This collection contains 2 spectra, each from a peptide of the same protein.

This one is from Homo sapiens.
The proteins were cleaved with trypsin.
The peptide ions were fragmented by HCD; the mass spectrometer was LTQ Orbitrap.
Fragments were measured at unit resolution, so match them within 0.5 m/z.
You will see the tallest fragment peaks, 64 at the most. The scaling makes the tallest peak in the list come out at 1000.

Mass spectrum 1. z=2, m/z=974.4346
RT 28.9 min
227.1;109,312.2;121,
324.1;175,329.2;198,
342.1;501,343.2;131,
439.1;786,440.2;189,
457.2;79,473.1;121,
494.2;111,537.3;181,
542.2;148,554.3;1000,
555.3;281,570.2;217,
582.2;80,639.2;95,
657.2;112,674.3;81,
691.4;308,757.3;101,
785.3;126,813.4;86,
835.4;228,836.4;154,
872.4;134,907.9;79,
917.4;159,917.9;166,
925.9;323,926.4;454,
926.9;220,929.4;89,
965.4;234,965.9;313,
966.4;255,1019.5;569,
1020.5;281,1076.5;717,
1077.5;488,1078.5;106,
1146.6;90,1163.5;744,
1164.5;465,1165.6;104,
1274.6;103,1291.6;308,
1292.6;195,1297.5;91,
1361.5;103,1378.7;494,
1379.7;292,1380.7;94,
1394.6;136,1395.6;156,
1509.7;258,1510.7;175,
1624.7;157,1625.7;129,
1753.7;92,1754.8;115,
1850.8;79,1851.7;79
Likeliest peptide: PPEDMSQSGPSGSHPQGPR [confident, 99%]
Fragment annotation: y3-NH3 = 312.2, b3 = 324.1, y3 = 329.2, b4 = 439.1, b4 iso1 = 440.2, y4 = 457.2, y5-NH3 = 537.3, a5 = 542.2, y5 = 554.3, y5 iso1 = 555.3, b5 = 570.2, y12²⁺ = 582.2, b6-H2O = 639.2, b6 = 657.2, y6-NH3 = 674.3, y6 = 691.4, a7 = 757.3, b7 = 785.3, y8 = 835.4, y8 iso1 = 836.4, b8 = 872.4, y18²⁺ = 926.4, b9 = 929.4, precursor-H2O²⁺ = 965.9, precursor-NH3²⁺ = 966.4, y10 = 1019.5, y10 iso1 = 1020.5, y11 = 1076.5, y11 iso1 = 1077.5, y12-NH3 = 1146.6, y12 = 1163.5, y12 iso1 = 1164.5, y13-NH3 = 1274.6, y13 = 1291.6, y13 iso1 = 1292.6, y14 = 1378.7, y14 iso1 = 1379.7, b14 = 1394.6, y15 = 1509.7, y15 iso1 = 1510.7, y16 = 1624.7, y16 iso1 = 1625.7, y17 = 1753.7, y17 iso1 = 1754.8, y18 = 1850.8, y18 iso1 = 1851.7

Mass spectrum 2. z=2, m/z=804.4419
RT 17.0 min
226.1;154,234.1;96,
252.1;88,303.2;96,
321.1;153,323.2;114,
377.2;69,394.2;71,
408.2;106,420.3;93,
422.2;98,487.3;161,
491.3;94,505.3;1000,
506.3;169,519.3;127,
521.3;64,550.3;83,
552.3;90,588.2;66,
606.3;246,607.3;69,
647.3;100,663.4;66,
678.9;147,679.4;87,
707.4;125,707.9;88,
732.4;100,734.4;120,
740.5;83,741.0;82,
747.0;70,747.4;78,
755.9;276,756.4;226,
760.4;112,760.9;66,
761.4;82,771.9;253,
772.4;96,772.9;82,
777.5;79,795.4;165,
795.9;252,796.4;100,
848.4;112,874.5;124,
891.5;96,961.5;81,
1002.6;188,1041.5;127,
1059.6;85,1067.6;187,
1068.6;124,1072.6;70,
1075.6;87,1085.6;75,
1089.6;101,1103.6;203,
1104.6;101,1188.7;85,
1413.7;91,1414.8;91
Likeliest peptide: PPGPAVQLNKTPSSSK [confident, 99%]
Fragment annotation: y2 or b3-H2O = 234.1, b3 = 252.1, y3-H2O = 303.2, y3 = 321.1, y4 = 408.2, b5 = 420.3, a6 = 491.3, y5 = 505.3, y5 iso1 = 506.3, b6 = 519.3, b11²⁺ = 552.3, y6-H2O = 588.2, y6 = 606.3, y6 iso1 = 607.3, b7 = 647.3, y13²⁺ or b14-H2O²⁺ = 678.9, y14²⁺ = 707.4, a8 = 732.4, y7 = 734.4, y15-H2O²⁺ = 747.0, y15²⁺ = 755.9, b8 = 760.4, precursor-H2O²⁺ = 795.4, y8 = 848.4, b9 = 874.5, y9 = 961.5, b10 = 1002.6, y10-NH3 = 1072.6, a11 = 1075.6, b11-H2O = 1085.6, y10 = 1089.6, b11 = 1103.6, b11 iso1 = 1104.6, y11 = 1188.7, y14 = 1413.7, y14 iso1 = 1414.8

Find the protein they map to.
Ribosomal RNA processing protein 1 homolog B (RRP1B, Q14684).

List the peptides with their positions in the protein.
PPEDMSQSGPSGSHPQGPR (493-511), PPGPAVQLNKTPSSSK (667-682).

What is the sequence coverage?
35 of the 758 residues, or 5%.